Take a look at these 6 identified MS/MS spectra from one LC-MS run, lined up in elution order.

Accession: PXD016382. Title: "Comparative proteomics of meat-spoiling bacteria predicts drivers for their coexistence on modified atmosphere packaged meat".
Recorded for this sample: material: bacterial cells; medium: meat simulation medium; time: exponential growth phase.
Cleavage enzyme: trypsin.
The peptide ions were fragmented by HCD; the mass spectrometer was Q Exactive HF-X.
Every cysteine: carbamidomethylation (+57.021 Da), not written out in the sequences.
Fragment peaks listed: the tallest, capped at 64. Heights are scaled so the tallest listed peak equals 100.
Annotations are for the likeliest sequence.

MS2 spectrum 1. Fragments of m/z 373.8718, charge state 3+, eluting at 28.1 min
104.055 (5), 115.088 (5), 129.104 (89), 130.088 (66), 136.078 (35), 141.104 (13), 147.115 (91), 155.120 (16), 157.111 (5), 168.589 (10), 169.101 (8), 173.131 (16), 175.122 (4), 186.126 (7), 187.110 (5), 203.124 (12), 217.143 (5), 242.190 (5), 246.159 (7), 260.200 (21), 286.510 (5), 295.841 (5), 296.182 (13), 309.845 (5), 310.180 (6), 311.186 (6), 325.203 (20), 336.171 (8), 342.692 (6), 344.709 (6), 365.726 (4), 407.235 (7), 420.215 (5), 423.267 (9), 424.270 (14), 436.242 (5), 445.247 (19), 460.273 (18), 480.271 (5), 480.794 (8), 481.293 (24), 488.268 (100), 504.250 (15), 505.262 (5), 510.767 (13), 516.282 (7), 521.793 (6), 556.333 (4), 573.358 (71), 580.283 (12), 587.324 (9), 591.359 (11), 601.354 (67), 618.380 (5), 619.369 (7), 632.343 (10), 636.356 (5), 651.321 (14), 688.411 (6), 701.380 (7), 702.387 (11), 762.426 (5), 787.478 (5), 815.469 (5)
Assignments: y1 +R 175.122; y2 +A 246.159; y4 +EE 504.250; y5 +K 632.343; y8^2 +GSL 445.247; y9^2 +M 510.767; y1-H2O 157.111; y8-H2O^2 436.242; a2 203.124; imm. M 104.055
Best match: VMGSLKEEAR (confidence 90%)
Chemical formula: C46H82N14O16S | Species: Carnobacterium maltaromaticum | Observed mass: 1118.594 Da

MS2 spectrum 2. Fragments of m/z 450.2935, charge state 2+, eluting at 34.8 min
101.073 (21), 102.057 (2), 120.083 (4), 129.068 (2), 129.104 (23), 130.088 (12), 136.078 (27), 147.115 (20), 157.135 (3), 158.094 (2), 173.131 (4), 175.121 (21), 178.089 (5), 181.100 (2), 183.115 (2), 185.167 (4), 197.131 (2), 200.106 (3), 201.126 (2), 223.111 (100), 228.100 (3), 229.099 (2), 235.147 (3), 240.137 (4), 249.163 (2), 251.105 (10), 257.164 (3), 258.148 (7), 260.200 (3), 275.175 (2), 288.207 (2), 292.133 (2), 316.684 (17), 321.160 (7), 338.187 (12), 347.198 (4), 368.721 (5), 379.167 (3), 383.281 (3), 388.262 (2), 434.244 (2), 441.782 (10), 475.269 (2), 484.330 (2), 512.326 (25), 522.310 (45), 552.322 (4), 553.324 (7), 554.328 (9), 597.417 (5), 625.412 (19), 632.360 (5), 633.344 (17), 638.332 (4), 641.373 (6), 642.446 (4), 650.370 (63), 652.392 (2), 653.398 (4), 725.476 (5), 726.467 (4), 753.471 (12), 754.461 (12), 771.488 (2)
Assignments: y1 +K 147.115; y2 +Q 275.175; y3 +L 388.262; b3 +RLL 383.281; b4 +E 512.326; b5 +L 625.412; b6 +Q 753.471; y1-H2O 129.104; y1-NH3 130.088; y2-H2O 257.164; y2-NH3 258.148; a4 484.330; a5 597.417; a6 725.476; precursor-NH3^2 441.782; imm. Q 101.073; imm. E 102.057
Best match: RLLELQK (confidence 95%)
Chemical formula: C40H74N12O11 | Species: Carnobacterium maltaromaticum | Observed mass: 898.572 Da

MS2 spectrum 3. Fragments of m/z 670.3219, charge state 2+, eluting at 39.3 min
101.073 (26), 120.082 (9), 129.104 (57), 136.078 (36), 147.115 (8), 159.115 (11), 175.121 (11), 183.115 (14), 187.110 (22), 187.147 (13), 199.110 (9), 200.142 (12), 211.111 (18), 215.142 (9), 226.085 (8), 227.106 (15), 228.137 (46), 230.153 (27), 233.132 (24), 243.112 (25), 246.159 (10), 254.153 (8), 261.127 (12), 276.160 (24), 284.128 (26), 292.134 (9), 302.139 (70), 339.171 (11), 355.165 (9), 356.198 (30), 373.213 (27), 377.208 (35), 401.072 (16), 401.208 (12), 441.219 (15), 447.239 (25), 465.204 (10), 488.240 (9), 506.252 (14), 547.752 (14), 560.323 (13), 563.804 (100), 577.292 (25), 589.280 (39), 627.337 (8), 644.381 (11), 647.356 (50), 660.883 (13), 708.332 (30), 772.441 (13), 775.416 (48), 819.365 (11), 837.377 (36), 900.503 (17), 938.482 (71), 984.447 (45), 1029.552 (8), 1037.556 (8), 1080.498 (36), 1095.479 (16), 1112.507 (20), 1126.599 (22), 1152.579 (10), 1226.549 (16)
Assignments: y2 +KE 276.160; y3 +T 377.208; y4 +E 506.252; y5 +A 577.292; y6 +M 708.332; y7 +E 837.377; y8 +F 984.447; y9 +Q 1112.507; y10 +N 1226.549; b2 +IN 228.137; b3 +Q 356.198; y4-H2O 488.240; y7-H2O 819.365; y9-NH3 1095.479; y9-H2O^2 547.752; b2-NH3 211.111; b3-NH3 339.171; a2 200.142; imm. Q 101.073; imm. F 120.082
Best match: INQFEMAETKE (confidence 99%)
Chemical formula: C57H90N14O21S | Species: Carnobacterium maltaromaticum | Observed mass: 1338.629 Da
Probable co-eluting peptide: VSDVYQSISNAR, 2+, precursor 669.85. Ions: y1 175.121; b2 187.110; y2 246.159; b3 302.139; b4 401.208; y4 447.239; y5 560.323; y6 647.356; y7 775.416; y8 938.482; y9 1037.556; y10 1152.579

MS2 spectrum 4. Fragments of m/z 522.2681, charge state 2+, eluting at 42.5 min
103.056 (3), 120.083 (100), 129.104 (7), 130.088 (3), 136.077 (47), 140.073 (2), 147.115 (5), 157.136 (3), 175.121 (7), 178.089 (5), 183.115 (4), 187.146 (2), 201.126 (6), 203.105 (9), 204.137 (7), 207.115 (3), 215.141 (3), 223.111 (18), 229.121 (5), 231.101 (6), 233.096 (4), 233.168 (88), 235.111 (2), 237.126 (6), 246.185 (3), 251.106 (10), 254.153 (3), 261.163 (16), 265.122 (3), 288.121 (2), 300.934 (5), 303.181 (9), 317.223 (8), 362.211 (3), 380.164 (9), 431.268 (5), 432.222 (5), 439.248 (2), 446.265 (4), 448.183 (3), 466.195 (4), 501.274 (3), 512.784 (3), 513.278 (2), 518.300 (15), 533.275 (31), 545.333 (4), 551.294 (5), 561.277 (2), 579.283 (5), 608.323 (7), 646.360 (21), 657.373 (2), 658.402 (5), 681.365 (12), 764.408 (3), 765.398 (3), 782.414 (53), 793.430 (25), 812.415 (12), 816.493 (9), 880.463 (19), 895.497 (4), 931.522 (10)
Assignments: y1 +R 175.121; y2 +Q 303.181; y3 +E 432.222; y4 +T 533.275; y5 +L 646.360; y6 +F 793.430; y7 +S 880.463; b2 +YS 251.106; b2-H2O 233.096; b3-H2O 380.164; a2 223.111; internal LT-CO 187.146; internal TE-CO 203.105; internal SF-CO 207.115; internal LT 215.141; internal TE 231.101; internal SF 235.111; imm. F 120.083; imm. Y 136.077
Best match: YSFLTEQR (confidence 99%)
Chemical formula: C47H70N12O15 | Species: Carnobacterium maltaromaticum | Observed mass: 1042.522 Da
Probable co-eluting peptide: FITYSNLGK, 2+, precursor 521.79. Ions: y1 147.115; y2 204.137; b2 261.163; y3 317.223; b3 362.211; y4 431.268; y5 518.300; y6 681.365; y7 782.414; y8 895.497

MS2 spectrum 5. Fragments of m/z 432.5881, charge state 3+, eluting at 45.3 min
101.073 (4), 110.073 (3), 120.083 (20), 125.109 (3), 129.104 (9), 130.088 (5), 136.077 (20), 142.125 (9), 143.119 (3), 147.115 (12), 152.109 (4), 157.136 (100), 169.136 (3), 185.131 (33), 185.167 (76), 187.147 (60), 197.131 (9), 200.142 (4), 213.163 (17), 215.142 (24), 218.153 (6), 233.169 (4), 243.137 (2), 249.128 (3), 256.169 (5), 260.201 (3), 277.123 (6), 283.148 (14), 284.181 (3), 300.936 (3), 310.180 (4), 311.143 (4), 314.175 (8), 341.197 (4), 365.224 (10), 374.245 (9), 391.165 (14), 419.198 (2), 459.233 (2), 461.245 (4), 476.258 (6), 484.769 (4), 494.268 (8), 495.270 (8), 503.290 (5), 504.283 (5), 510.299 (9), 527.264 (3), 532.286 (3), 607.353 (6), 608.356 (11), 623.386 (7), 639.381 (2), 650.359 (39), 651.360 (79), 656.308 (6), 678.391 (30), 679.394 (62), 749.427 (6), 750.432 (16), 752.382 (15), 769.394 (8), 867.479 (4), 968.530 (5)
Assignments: y1 +K 147.115; y7 867.479; y8 +T 968.530; y8^2 484.769; b2 +LT 215.142; y1-H2O 129.104; y1-NH3 130.088; y8-NH3^2 476.258; b2-H2O 197.131; b6-H2O 639.381; a2 187.147; imm. Q 101.073; imm. H 110.073
Best match: LTLTDLQNIHK (confidence 90%)
Chemical formula: C57H98N16O18 | Species: Carnobacterium maltaromaticum | Observed mass: 1294.742 Da
Probable co-eluting peptide: LVFENLK, 2+, precursor 431.76. Ions: b2 213.163; y2 260.201; y3 374.245; y4 503.290; y5 650.359; y6 749.427

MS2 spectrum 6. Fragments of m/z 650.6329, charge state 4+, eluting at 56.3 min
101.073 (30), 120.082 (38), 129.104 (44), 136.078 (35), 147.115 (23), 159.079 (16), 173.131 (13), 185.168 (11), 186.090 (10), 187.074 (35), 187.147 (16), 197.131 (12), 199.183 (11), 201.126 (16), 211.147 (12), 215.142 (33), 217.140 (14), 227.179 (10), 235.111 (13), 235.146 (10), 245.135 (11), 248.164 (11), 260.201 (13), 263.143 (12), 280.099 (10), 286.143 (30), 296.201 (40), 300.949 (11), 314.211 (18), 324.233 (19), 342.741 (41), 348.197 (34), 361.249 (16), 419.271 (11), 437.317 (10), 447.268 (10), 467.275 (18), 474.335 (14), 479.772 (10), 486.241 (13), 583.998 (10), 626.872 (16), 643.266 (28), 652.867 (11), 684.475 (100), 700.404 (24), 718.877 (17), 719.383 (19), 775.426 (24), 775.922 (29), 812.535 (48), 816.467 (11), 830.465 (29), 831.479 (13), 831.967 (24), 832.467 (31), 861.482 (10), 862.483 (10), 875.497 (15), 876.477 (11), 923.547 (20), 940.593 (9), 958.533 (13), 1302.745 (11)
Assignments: y1 +K 147.115; y2 +T 248.164; y3 +L 361.249; y4 +L 474.335; y6 +PL 684.475; y6^2 342.741; y8 +GA 812.535; y9 +Q 940.593; b2 +LT 215.142; b3 +V 314.211; b11 1302.745; b12^2 +P 700.404; b12^3 467.275; b14^2 +PY 830.465; b17^2 +QGA 958.533; y1-H2O 129.104; b2-H2O 197.131; b3-H2O 296.201; a2 187.147; internal TV-CO 173.131; internal QG 186.090; internal LL-CO 199.183; internal TV 201.126; internal PL 211.147; internal LL 227.179; internal PLL 324.233; internal PLLL 437.317; internal PPYQ 486.241; imm. Q 101.073; imm. F 120.082; imm. Y 136.078
Best match: LTVLKDDKELFPPYQGAPLLLTK (confidence 99%)
Chemical formula: C123H199N27O34 | Species: Carnobacterium maltaromaticum | Observed mass: 2598.502 Da